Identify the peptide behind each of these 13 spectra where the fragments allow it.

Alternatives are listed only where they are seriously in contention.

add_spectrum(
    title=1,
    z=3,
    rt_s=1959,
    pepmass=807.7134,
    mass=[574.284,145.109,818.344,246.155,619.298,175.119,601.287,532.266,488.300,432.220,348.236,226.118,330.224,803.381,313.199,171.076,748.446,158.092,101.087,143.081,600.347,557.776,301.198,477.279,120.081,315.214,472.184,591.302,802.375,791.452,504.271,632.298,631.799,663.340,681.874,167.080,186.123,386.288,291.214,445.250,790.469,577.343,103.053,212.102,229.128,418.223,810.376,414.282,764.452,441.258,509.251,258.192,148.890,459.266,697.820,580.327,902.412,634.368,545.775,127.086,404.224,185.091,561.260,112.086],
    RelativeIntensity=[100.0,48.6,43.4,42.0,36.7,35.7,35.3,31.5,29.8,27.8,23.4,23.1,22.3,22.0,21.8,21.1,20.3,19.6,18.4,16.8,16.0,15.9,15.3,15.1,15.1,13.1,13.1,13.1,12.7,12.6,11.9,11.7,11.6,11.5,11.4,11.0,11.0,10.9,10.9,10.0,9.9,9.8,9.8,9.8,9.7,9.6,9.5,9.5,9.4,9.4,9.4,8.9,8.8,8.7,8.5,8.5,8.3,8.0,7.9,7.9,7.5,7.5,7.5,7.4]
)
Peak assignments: {"175.119": "y1 +R", "246.155": "y2 +A", "432.220": "y4 +GE", "561.260": "y5 +E", "818.344": "y7 +PC[Carbamidomethyl]", "545.775": "y8++ +K[iTRAQ4plex]", "574.284": "y9++ +G", "631.799": "y10++ +N[Deamidated]", "258.192": "b1 +[iTRAQ4plex]-L", "418.223": "b2 +C[Carbamidomethyl]", "532.266": "b3 +N", "619.298": "b4 +S", "803.381": "b6 +PS", "158.092": "y1-NH3", "229.128": "y2-NH3", "601.287": "b4-H2O", "504.271": "a3", "591.302": "a4", "167.080": "int(SP-H2O)", "185.091": "int(SP)", "226.118": "int(PQ)", "330.224": "int(GK[iTRAQ4plex])", "445.250": "int(N[Deamidated]GK[iTRAQ4plex])", "472.184": "int(PQMN[Deamidated])", "112.086": "imm R-NH3", "145.109": "whole tag", "632.298": "y10++ iso1"}
Likeliest peptide: [iTRAQ4plex]-LC[Carbamidomethyl]NSPSPQMN[Deamidated]GK[iTRAQ4plex]PC[Carbamidomethyl]EGEAR
ID confidence: 85%
Error: +2.4 ppm

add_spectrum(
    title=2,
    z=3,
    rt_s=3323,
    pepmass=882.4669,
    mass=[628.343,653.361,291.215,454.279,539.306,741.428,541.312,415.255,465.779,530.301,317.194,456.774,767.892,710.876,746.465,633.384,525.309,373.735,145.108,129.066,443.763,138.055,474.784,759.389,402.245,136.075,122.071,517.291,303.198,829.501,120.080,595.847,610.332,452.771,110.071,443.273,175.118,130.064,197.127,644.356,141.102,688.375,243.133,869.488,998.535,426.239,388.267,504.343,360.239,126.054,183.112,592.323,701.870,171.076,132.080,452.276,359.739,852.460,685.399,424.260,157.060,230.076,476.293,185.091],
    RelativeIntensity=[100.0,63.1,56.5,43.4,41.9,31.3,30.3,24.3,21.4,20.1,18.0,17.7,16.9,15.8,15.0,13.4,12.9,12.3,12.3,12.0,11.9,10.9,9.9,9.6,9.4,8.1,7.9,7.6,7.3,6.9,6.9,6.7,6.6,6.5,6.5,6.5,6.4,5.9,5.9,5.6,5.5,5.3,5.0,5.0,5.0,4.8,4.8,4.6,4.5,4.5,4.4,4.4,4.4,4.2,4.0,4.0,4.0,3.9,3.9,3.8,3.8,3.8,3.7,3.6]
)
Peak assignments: {"291.215": "y1 +K[iTRAQ4plex]", "454.279": "y2 +Y", "541.312": "y3 +S", "628.343": "y4 +S", "741.428": "y5 +I", "869.488": "y6 +Q", "998.535": "y7 +E", "504.343": "b2 +[iTRAQ4plex]-SK[iTRAQ4plex]", "633.384": "b3 +E", "317.194": "b3++", "746.465": "b4 +L", "373.735": "b4++", "424.260": "b5++ +T", "474.784": "b6++ +T", "539.306": "b7++ +E", "595.847": "b8++ +I", "653.361": "b9++ +D", "710.876": "b10++ +N[Deamidated]", "767.892": "b11++ +N", "610.332": "y4-H2O", "852.460": "y6-NH3", "426.239": "y6-H2O++", "829.501": "b5-H2O", "415.255": "b5-H2O++", "465.779": "b6-H2O++", "530.301": "b7-H2O++", "644.356": "b9-H2O++", "701.870": "b10-H2O++", "759.389": "b11-NH3++", "230.076": "int(N[Deamidated]N)", "243.133": "int(EL)", "402.245": "int(K[iTRAQ4plex]E)", "136.075": "imm Y", "145.108": "whole tag"}
Likeliest peptide: [iTRAQ4plex]-SK[iTRAQ4plex]ELTTEIDN[Deamidated]NIEQISSYK[iTRAQ4plex]
ID confidence: 90%
Alternative assignments: [iTRAQ4plex]-SK[iTRAQ4plex]ELTTEIDNN[Deamidated]IEQISSYK[iTRAQ4plex] (prob. 5%)
Error: -0.8 ppm

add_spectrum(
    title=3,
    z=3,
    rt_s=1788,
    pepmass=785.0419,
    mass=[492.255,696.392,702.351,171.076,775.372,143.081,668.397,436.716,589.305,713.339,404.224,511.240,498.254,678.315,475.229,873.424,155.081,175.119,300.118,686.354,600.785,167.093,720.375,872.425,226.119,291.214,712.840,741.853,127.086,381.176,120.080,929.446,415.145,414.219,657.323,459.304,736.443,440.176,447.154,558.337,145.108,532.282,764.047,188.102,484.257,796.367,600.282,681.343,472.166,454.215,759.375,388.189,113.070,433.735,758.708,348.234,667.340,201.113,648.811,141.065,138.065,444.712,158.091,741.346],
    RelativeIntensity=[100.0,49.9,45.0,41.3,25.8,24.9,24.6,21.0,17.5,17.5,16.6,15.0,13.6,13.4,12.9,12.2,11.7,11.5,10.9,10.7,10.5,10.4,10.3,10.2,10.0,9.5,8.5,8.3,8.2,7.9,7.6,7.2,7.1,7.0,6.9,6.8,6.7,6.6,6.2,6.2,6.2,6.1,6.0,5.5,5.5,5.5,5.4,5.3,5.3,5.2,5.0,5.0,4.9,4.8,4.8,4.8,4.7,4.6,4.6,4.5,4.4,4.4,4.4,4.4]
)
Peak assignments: {"175.119": "y1 +R", "492.255": "y4 +P[Oxidation]GF", "678.315": "y6 +GE", "775.372": "y7 +P", "388.189": "y7++", "872.425": "y8 +P", "436.716": "y8++", "929.446": "y9 +G", "696.392": "b6", "433.735": "b8++ +P[Oxidation]G", "498.254": "b9++ +E", "600.282": "b11++ +M[Oxidation]G", "648.811": "b12++ +P", "712.840": "b13++ +Q", "741.346": "b14++ +G", "158.091": "y1-NH3", "475.229": "y4-NH3", "668.397": "a6", "300.118": "int(P[Oxidation]GE)", "381.176": "int(PPGE)", "447.154": "int(P[Oxidation]GEM[Oxidation])", "120.080": "imm F", "145.108": "whole tag"}
Likeliest peptide: [iTRAQ4plex]-RGPP[Oxidation]GAP[Oxidation]GEM[Oxidation]GPQGPPGEP[Oxidation]GFR
ID confidence: 65%

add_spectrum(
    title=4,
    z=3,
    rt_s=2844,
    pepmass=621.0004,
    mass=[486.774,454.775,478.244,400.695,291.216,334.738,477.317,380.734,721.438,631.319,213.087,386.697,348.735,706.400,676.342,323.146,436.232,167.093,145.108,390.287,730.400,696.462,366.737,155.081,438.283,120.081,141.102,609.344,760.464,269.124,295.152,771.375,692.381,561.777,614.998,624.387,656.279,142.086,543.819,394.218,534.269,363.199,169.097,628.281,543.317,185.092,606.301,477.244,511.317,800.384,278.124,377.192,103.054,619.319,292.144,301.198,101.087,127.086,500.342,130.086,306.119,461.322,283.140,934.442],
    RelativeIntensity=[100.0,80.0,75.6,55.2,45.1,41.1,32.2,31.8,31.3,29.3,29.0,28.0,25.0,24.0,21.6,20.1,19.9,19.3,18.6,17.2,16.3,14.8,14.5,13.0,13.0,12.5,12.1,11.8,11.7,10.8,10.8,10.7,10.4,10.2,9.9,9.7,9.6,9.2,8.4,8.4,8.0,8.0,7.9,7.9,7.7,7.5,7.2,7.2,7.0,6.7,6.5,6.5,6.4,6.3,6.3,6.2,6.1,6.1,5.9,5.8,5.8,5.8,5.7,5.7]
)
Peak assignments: {"291.216": "y1 +K[iTRAQ4plex]", "390.287": "y2 +V", "477.317": "y3 +S", "624.387": "y4 +F", "721.438": "y5 +P", "692.381": "y11++", "478.244": "b3 +[iTRAQ4plex]-FAD", "606.301": "b4 +Q", "800.384": "b5 +H[Carbamidomethyl]", "400.695": "b5++", "561.777": "b9-H2O++", "614.998": "prec-H2O+++", "120.081": "imm F", "145.108": "whole tag"}
Likeliest peptide: [iTRAQ4plex]-FADQH[Carbamidomethyl]VPGSPFSVK[iTRAQ4plex]
ID confidence: 90%
Error: +1.1 ppm

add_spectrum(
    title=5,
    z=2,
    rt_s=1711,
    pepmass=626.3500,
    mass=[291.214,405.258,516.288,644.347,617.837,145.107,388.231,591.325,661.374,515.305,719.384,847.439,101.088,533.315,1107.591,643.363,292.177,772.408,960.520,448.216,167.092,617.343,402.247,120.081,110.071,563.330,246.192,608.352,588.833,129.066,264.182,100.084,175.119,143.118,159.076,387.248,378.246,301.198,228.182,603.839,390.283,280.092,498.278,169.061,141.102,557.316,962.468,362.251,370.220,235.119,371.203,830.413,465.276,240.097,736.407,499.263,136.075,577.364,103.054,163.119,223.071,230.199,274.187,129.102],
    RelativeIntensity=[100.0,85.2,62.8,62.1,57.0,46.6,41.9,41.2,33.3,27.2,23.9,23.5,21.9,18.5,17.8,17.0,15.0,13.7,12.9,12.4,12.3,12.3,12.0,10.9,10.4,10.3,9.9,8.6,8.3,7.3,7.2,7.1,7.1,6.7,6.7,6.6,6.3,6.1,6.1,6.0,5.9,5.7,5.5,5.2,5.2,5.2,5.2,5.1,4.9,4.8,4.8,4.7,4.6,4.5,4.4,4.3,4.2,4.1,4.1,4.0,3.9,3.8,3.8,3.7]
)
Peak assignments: {"291.214": "y1 +K[iTRAQ4plex]", "533.315": "y3 +QN", "661.374": "y4 +Q", "960.520": "y6 +LE[Carbamidomethyl]", "292.177": "b1 +[iTRAQ4plex]-F", "405.258": "b2 +L", "591.325": "b3 +E[Carbamidomethyl]", "719.384": "b4 +Q", "847.439": "b5 +Q", "274.187": "y1-NH3", "388.231": "y2-NH3", "515.305": "y3-H2O", "516.288": "y3-NH3", "643.363": "y4-H2O", "644.347": "y4-NH3", "387.248": "b2-H2O", "830.413": "b5-NH3", "264.182": "a1", "563.330": "a3", "617.343": "prec-H2O++", "617.837": "prec-NH3++", "120.081": "imm F", "145.107": "whole tag"}
Likeliest peptide: [iTRAQ4plex]-FLE[Carbamidomethyl]QQNK[iTRAQ4plex]
ID confidence: 65%

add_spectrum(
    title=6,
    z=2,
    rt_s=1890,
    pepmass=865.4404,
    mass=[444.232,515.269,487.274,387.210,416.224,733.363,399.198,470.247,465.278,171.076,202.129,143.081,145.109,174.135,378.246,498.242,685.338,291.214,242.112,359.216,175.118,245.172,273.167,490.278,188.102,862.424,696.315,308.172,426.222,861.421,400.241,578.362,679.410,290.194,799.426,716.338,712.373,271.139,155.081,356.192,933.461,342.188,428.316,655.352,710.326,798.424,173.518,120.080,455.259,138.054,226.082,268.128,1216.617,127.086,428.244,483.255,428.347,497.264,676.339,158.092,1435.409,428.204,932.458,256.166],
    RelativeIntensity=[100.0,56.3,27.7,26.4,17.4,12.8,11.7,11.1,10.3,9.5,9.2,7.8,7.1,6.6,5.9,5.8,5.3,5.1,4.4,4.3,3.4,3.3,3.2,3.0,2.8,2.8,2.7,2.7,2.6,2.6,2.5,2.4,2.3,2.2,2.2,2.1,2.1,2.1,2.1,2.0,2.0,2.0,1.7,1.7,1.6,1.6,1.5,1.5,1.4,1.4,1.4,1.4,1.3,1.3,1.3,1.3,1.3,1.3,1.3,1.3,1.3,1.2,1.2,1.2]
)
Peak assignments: {"175.118": "y1 +R", "416.224": "y4 +P[Oxidation]GA", "733.363": "y7 +P[Oxidation]GF", "861.421": "y9 +GA", "932.458": "y10 +A", "202.129": "b1 +[iTRAQ4plex]-G", "273.167": "b2 +A", "387.210": "b3 +N", "444.232": "b4 +G", "515.269": "b5 +A", "685.338": "b7 +P[Oxidation]G", "798.424": "b8 +I", "158.092": "y1-NH3", "399.198": "y4-NH3", "716.338": "y7-NH3", "426.222": "b4-H2O", "498.242": "b5-NH3", "174.135": "a1", "245.172": "a2", "359.216": "a3", "487.274": "a5", "143.081": "int(P[Oxidation]G-CO)", "171.076": "int(P[Oxidation]G)", "242.112": "int(GAP[Oxidation])", "483.255": "int(P[Oxidation]GIAGA)", "120.080": "imm F", "145.109": "whole tag", "862.424": "y9 iso1"}
Likeliest peptide: [iTRAQ4plex]-GANGAP[Oxidation]GIAGAP[Oxidation]GFP[Oxidation]GAR
ID confidence: 75%

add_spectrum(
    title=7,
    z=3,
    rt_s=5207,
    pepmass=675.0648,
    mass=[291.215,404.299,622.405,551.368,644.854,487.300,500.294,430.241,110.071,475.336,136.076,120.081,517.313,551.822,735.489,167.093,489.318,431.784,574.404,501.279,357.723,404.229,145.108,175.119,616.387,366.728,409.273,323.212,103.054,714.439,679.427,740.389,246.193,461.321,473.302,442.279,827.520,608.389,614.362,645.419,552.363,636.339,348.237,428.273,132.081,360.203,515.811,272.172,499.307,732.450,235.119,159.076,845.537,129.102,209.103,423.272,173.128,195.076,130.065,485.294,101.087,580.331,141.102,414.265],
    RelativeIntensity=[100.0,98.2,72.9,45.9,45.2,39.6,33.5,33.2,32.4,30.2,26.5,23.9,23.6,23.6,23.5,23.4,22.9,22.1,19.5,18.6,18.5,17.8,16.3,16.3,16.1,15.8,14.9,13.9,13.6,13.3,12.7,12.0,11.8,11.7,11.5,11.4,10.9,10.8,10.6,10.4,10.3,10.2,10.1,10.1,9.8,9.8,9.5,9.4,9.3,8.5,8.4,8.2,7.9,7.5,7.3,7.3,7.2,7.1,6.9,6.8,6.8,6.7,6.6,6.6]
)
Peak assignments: {"291.215": "y1 +K[iTRAQ4plex]", "404.299": "y2 +L", "551.368": "y3 +F", "622.405": "y4 +A", "735.489": "y5 +I", "645.419": "b3 +[iTRAQ4plex]-K[iTRAQ4plex]VE", "323.212": "b3++", "732.450": "b4 +S", "366.728": "b4++", "845.537": "b5 +L", "423.272": "b5++", "487.300": "b6++ +Q", "551.822": "b7++ +E", "644.854": "b8++ +E[Carbamidomethyl]", "714.439": "b4-H2O", "357.723": "b4-H2O++", "827.520": "b5-H2O", "414.265": "b5-H2O++", "636.339": "b8-NH3++", "120.081": "imm F", "145.108": "whole tag"}
Likeliest peptide: [iTRAQ4plex]-K[iTRAQ4plex]VESLQEE[Carbamidomethyl]IAFLK[iTRAQ4plex]
ID confidence: 45%
Alternative assignments: [iTRAQ4plex]-K[iTRAQ4plex]VESLQE[Carbamidomethyl]EIAFLK[iTRAQ4plex] (prob. 30%)

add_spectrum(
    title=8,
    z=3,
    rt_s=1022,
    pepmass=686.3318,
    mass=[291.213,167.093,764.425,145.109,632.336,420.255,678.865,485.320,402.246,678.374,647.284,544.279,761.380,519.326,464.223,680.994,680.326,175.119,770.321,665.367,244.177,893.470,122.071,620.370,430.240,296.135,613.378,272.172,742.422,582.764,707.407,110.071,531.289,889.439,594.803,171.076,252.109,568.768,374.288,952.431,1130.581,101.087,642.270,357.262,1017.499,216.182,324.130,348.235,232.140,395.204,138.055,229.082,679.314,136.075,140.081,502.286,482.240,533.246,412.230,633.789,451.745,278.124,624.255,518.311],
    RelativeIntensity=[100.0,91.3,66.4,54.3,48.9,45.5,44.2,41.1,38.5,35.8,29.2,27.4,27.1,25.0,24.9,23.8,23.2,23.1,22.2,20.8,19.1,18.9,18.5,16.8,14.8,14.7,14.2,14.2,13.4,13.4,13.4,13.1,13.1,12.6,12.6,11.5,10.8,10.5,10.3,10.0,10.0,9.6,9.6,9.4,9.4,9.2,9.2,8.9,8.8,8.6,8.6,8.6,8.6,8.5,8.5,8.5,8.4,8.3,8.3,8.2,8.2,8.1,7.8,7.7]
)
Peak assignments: {"291.213": "y1 +K[iTRAQ4plex]", "420.255": "y2 +E", "519.326": "y3 +V", "620.370": "y4 +T", "707.407": "y5 +S", "764.425": "y6 +G", "893.470": "y7 +E", "544.279": "y8++ +H[Carbamidomethyl]", "594.803": "y9++ +T", "232.140": "b1 +[iTRAQ4plex]-S", "395.204": "b2 +Y", "482.240": "b3 +S", "642.270": "b4 +C[Carbamidomethyl]", "770.321": "b5 +Q", "582.764": "b8++ +VTH[Carbamidomethyl]", "647.284": "b9++ +E", "402.246": "y2-H2O", "464.223": "b3-H2O", "624.255": "b4-H2O", "952.431": "b7-H2O", "680.326": "prec-H2O+++", "278.124": "int(TH[Carbamidomethyl]-H2O)", "296.135": "int(TH[Carbamidomethyl])", "324.130": "int(H[Carbamidomethyl]E)", "110.071": "imm H", "136.075": "imm Y", "145.109": "whole tag"}
Likeliest peptide: [iTRAQ4plex]-SYSC[Carbamidomethyl]QVTH[Carbamidomethyl]EGSTVEK[iTRAQ4plex]
ID confidence: 90%
Error: -1.9 ppm

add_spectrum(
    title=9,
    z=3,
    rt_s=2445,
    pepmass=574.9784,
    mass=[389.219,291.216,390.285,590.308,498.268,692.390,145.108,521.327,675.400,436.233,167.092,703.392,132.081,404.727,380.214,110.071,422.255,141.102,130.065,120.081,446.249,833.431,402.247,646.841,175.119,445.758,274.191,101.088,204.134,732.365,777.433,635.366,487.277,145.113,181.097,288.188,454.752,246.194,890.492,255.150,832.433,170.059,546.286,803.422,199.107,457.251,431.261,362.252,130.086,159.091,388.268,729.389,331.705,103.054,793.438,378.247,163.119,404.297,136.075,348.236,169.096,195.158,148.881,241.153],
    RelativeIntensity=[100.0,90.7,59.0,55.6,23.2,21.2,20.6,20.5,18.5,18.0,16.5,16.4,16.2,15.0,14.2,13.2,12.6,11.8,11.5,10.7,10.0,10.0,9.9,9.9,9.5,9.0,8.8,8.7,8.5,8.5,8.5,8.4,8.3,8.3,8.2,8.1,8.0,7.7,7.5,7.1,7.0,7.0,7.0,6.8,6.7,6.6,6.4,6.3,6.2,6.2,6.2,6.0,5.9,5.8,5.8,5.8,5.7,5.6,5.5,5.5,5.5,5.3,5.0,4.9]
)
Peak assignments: {"291.216": "y1 +K[iTRAQ4plex]", "390.285": "y2 +V", "521.327": "y3 +M", "635.366": "y4 +N", "692.390": "y5 +G", "793.438": "y6 +T", "890.492": "y7 +P", "436.233": "b3 +[iTRAQ4plex]-AYG", "590.308": "b5 +PG", "703.392": "b6 +I", "832.433": "b7 +E", "274.191": "y1-NH3", "675.400": "a6", "136.075": "imm Y", "833.431": "b7 iso1"}
Likeliest peptide: [iTRAQ4plex]-AYGPGIEPTGNMVK[iTRAQ4plex] at M+1
ID confidence: 99%

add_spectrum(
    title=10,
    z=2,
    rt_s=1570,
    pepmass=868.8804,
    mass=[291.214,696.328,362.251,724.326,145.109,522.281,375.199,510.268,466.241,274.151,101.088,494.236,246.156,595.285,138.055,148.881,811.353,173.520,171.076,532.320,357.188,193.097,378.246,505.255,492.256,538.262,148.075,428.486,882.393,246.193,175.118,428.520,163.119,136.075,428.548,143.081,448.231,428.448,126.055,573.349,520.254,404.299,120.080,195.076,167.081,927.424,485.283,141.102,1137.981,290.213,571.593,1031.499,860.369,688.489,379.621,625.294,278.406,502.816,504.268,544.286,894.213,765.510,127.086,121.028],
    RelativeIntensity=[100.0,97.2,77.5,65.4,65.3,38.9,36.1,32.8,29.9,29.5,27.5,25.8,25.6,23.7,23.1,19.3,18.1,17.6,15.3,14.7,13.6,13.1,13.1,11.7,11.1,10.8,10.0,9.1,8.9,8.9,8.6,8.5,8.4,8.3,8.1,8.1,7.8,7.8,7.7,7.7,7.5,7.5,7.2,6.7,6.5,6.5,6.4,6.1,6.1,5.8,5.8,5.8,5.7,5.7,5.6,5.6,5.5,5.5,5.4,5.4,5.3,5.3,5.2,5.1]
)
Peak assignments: {"291.214": "y1 +K[iTRAQ4plex]", "362.251": "y2 +A", "522.281": "y3 +C[Carbamidomethyl]", "696.328": "y4 +C[Propionamide]", "811.353": "y5 +D", "882.393": "y6 +A", "274.151": "b1 +[iTRAQ4plex]-E", "375.199": "b2 +T", "538.262": "b3 +Y", "595.285": "b4 +G", "724.326": "b5 +E", "504.268": "y3-H2O", "505.255": "y3-NH3", "357.188": "b2-H2O", "520.254": "b3-H2O", "246.156": "a1", "510.268": "a3", "860.369": "prec-NH3++", "136.075": "imm Y", "145.109": "whole tag"}
Likeliest peptide: [iTRAQ4plex]-ETYGEMADC[Propionamide]C[Carbamidomethyl]AK[iTRAQ4plex]
ID confidence: 75%

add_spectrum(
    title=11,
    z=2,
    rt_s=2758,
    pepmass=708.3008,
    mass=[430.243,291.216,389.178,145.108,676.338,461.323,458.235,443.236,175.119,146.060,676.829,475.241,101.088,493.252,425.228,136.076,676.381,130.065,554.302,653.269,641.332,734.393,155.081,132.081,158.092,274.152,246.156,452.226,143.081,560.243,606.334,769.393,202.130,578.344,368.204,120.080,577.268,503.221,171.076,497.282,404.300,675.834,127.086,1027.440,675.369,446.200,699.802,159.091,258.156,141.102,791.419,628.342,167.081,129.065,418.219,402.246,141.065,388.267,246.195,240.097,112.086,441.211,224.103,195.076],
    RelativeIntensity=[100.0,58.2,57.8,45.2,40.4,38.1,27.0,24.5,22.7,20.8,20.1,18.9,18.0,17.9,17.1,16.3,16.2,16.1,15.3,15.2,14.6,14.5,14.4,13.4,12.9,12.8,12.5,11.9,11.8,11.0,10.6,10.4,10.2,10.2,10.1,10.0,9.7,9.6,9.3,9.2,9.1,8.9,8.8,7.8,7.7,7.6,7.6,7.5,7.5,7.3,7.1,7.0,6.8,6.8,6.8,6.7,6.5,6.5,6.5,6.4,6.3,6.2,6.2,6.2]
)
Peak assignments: {"175.119": "y1 +R", "452.226": "y3 +YN", "1027.440": "y8", "274.152": "b1 +[iTRAQ4plex]-E", "389.178": "b2 +D", "446.200": "b3 +G", "503.221": "b4 +G", "560.243": "b5 +G", "158.092": "y1-NH3", "653.269": "y4-NH3", "246.156": "a1", "112.086": "imm R-NH3", "136.076": "imm Y", "159.091": "imm W", "145.108": "whole tag"}
Likeliest peptide: [iTRAQ4plex]-EDGGGWW[Dioxidation]YNR
ID confidence: 75%
Alternative assignments: [iTRAQ4plex]-EDGGGW[Dioxidation]WYNR (prob. 15%)

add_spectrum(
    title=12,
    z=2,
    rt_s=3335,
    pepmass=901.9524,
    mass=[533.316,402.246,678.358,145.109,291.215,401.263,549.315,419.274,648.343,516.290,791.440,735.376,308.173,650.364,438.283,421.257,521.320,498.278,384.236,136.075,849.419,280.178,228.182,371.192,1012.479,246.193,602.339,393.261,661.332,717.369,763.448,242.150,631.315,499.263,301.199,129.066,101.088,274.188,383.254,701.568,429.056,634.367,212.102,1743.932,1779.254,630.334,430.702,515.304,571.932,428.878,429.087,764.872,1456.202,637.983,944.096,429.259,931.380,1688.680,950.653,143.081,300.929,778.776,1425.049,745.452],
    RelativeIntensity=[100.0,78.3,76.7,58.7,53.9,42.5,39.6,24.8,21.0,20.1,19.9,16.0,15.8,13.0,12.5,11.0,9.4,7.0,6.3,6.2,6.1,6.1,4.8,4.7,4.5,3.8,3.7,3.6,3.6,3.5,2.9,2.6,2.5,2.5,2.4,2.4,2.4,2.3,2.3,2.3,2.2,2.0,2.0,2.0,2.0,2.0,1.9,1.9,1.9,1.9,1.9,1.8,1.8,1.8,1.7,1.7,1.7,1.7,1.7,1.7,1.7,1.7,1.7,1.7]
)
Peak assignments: {"291.215": "y1 +K[iTRAQ4plex]", "419.274": "y2 +Q", "533.316": "y3 +N", "648.343": "y4 +N[Deamidated]", "735.376": "y5 +S", "849.419": "y6 +N", "1012.479": "y7 +Y", "308.173": "b1 +[iTRAQ4plex]-Y", "421.257": "b2 +L", "549.315": "b3 +Q", "678.358": "b4 +E", "791.440": "b5 +I", "274.188": "y1-NH3", "401.263": "y2-H2O", "402.246": "y2-NH3", "515.304": "y3-H2O", "516.290": "y3-NH3", "630.334": "y4-H2O", "631.315": "y4-NH3", "717.369": "y5-H2O", "661.332": "b4-NH3", "280.178": "a1", "393.261": "a2", "521.320": "a3", "650.364": "a4", "763.448": "a5", "242.150": "int(LQ)", "371.192": "int(LQE)", "136.075": "imm Y", "145.109": "whole tag"}
Likeliest peptide: [iTRAQ4plex]-YLQEIYNSN[Deamidated]NQK[iTRAQ4plex]
ID confidence: 90%
Error: -10.4 ppm

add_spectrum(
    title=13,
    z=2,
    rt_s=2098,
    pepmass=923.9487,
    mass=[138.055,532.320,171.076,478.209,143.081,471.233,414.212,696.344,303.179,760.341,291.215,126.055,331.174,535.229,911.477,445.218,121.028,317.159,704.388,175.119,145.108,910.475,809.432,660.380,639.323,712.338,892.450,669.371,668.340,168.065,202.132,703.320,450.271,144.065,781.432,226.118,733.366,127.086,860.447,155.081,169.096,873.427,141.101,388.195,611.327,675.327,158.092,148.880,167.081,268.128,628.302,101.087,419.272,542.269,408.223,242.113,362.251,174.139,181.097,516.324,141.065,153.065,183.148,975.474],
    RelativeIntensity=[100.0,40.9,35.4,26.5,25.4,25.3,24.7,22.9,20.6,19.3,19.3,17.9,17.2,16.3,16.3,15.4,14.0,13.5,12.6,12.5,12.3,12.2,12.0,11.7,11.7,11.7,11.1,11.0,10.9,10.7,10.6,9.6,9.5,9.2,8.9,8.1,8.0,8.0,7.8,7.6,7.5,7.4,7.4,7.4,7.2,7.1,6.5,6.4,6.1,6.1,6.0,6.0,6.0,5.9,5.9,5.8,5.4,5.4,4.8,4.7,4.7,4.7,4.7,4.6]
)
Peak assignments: {"175.119": "y1 +R", "303.179": "y3 +GA", "733.366": "y7", "202.132": "b1 +[iTRAQ4plex]-G", "331.174": "b2 +E", "478.209": "b3 +M[Oxidation]", "535.229": "b4 +G", "703.320": "b6 +PA", "760.341": "b7 +G", "873.427": "b8 +I", "158.092": "y1-NH3", "669.371": "y7-CH4SO", "910.475": "y10-CH4SO", "414.212": "b3-CH4SO", "471.233": "b4-CH4SO", "639.323": "b6-CH4SO", "696.344": "b7-CH4SO", "809.432": "b8-CH4SO", "174.139": "a1", "675.327": "a6", "145.108": "whole tag"}
Likeliest peptide: [iTRAQ4plex]-GEM[Oxidation]GPAGIP[Oxidation]GAP[Oxidation]GLM[Oxidation]GAR
ID confidence: 40%

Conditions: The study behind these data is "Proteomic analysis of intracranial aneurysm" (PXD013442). This sample is of Homo sapiens origin. Sample conditions: material: brain vessel tissue; groups in itraq mix: control and three intracranial aneurysm subgroups (pooled). The peptides come from proteins digested with trypsin. MS/MS on LTQ Orbitrap, fragmentation by HCD.